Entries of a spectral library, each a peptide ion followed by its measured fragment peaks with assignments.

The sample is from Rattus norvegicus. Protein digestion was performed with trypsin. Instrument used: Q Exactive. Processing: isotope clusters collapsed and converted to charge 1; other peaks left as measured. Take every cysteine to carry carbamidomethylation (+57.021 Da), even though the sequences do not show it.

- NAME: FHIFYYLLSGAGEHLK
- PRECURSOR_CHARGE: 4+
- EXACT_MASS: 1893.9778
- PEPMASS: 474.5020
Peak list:
    136.076; 100 "Imm-Y"
    798.411; 48 "y8"
    285.134; 46 "b2"
    629.381; 45
    398.218; 44 "b3"
    711.379; 39 "y7"
    204.134; 33
    201.123; 31 "internal LS"
    583.321; 26 "y5"
    871.414; 22 "b6"
    708.353; 22 "b5"
    397.256; 19 "y3"
    317.218; 18
    147.113; 17 "y1"
    171.113; 17
    251.149; 17 "internal HI"
    199.180; 16 "internal LL-CO"
    545.285; 16 "b4"
    628.377; 16
    143.118; 14
    532.328; 14
    654.355; 13 "y6"
    565.345; 13
    680.353; 12 "a5"
    173.128; 11 "internal LS-CO"
    324.130; 11 "internal GEH"
    145.061; 10 "internal SG"
    257.140; 10 "a2"
    776.449; 9
    399.709; 9 "y8^2+"
    404.251; 8
    652.305; 8
    186.123; 8
    457.275; 8
    223.155; 8 "internal HI-CO"
    133.086; 8
    539.222; 8
    426.214; 7
    268.108; 7
    531.323; 7
    249.159; 7
    260.197; 7 "y2"
    452.188; 6
    327.683; 6 "y6^2+"
    437.214; 6 "internal GEHL"
    216.098; 6 "internal SGA"
    254.150; 6
    561.282; 6 "internal HIFY"
    229.118; 5
    136.066; 5
    516.260; 5
    403.174; 5
    225.043; 5
    595.265; 5
    388.729; 5
    216.934; 5
    175.119; 5
    678.432; 4
    183.112; 4 "internal LS-H2O"
    359.029; 4
    670.318; 4
    283.174; 4
    227.175; 4 "internal LL"
    159.076; 4
    223.064; 4
    843.424; 4 "a6"
    329.182; 4 "internal LSGA"
    301.142; 4
    517.279; 4
    565.267; 4
    166.061; 3
    245.130; 3
    306.156; 3
    217.134; 3
    249.098; 3
    526.299; 3 "y4"
    210.025; 3
    821.426; 3
    219.111; 3
    155.117; 3
    171.077; 3
    590.371; 3
    925.433; 3
    243.122; 3
    390.701; 3 "y8-H2O^2+"
    664.339; 3
    191.119; 3
    177.113; 3
    157.133; 3
    984.493; 3 "b7"
    380.204; 3 "b3-H2O"
    511.227; 3
    181.249; 2
    249.481; 2
    233.165; 2
    135.685; 2
END
Match probability: 99%

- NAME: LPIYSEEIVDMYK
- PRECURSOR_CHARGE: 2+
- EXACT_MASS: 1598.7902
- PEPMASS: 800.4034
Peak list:
    183.149; 100 "a2"
    211.143; 93 "b2"
    1276.572; 74 "y10"
    1187.569; 66
    1113.509; 41 "y9"
    302.152; 32
    556.243; 28 "y4"
    655.310; 26 "y5"
    136.075; 22 "Imm-Y"
    441.218; 21 "y3"
    310.175; 19 "y2"
    217.136; 17
    245.132; 16
    147.112; 16 "y1"
    374.207; 14 "internal PIY"
    594.285; 13
    1389.656; 13 "y11"
    832.407; 11 "b7"
    324.227; 10 "b3"
    129.102; 10 "y1-H2O"
    346.123; 10 "internal SEE"
    459.207; 10 "internal SEEI"
    130.086; 9 "y1-NH3"
    1026.486; 9 "y8"
    387.243; 9
    1390.683; 9
    719.321; 8 "internal PIYSEE"
    768.391; 8 "y6"
    509.188; 8 "internal YSEE"
    1357.673; 8
    897.439; 8 "y7"
    961.478; 8
    846.446; 7
    622.271; 7
    1046.501; 7
    487.289; 6 "b4"
    1486.705; 6 "y12"
    249.159; 6 "internal IY-CO"
    328.184; 6 "internal IVD"
    169.133; 5
    199.107; 5
    566.367; 5
    836.364; 5
    120.080; 5
    1090.516; 5
    143.118; 5
    673.304; 4
    717.408; 4
    277.154; 4 "internal IY"
    459.296; 4 "a4"
    217.082; 4 "internal SE"
    306.216; 4 "b3-H2O"
    175.118; 4
    967.406; 3
    558.269; 3
    1258.569; 3 "y10-H2O"
    898.424; 3
    362.133; 3
    1159.580; 3 "b10"
    1188.594; 3
    735.349; 3 "y12-NH3^2+"
    227.102; 3
    267.115; 3
    201.123; 3
    572.273; 3
    259.092; 3 "internal EE"
    251.101; 3 "internal YS"
    126.054; 3
    604.254; 2
    110.071; 2
    461.236; 2 "internal PIYS"
    585.281; 2
    1095.480; 2
    372.177; 2 "internal EEI"
    223.107; 2 "internal YS-CO"
    942.473; 2
    703.346; 2
    458.310; 2
    596.294; 2
    491.177; 2
    215.101; 2 "internal VD"
    1045.566; 2
    1262.624; 2
    945.494; 2 "b8"
    678.858; 2
    814.387; 2
    197.128; 2
    354.161; 2
    274.158; 2
    587.387; 2
    199.180; 2
    189.068; 2
    170.901; 2
    229.003; 2
END
Match probability: 99%